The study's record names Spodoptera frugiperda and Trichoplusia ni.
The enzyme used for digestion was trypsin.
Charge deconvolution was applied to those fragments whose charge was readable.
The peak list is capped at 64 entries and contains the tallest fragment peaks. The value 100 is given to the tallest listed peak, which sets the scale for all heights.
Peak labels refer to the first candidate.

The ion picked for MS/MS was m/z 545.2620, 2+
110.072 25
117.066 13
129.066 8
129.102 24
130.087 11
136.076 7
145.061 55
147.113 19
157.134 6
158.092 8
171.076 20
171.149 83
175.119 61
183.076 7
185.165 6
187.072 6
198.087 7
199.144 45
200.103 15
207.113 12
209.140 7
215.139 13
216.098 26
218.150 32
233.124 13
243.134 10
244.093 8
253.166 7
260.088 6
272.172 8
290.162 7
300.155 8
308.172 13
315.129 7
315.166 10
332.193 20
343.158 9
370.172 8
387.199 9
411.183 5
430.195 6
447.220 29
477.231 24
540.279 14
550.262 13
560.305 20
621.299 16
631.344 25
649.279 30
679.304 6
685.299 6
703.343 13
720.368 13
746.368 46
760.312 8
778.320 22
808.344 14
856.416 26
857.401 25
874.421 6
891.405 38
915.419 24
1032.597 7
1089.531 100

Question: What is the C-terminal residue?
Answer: K (lysine).

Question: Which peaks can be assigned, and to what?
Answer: 147.113 -> y1 | 218.150 -> y2 | 332.193 -> y3 | 447.220 -> y4 | 560.305 -> y5 | 631.344 -> y6 | 746.368 -> y7 | 874.421 -> y8 | 145.061 -> b2 | 216.098 -> b3 | 129.102 -> y1-H2O | 130.087 -> y1-NH3 | 315.166 -> y3-NH3 | 430.195 -> y4-NH3 | 856.416 -> y8-H2O | 857.401 -> y8-NH3 | 198.087 -> b3-H2O | 117.066 -> a2 | 300.155 -> internal-DAL | 315.129 -> internal-AQD

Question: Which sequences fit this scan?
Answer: SGAQDALDNAK, 99%

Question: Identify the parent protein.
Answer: Ankyrin-3 isoform X1 (LOC118280717, A0A9R0DXM4, Spodoptera frugiperda), residues 1852 to 1862; the same sequence is also encoded elsewhere (other genes: 1).

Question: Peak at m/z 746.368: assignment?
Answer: m/z: 746.368 | Ion: y7 | Description: the last 7 residues (DALDNAK), charge 1+

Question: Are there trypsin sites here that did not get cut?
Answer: No, none.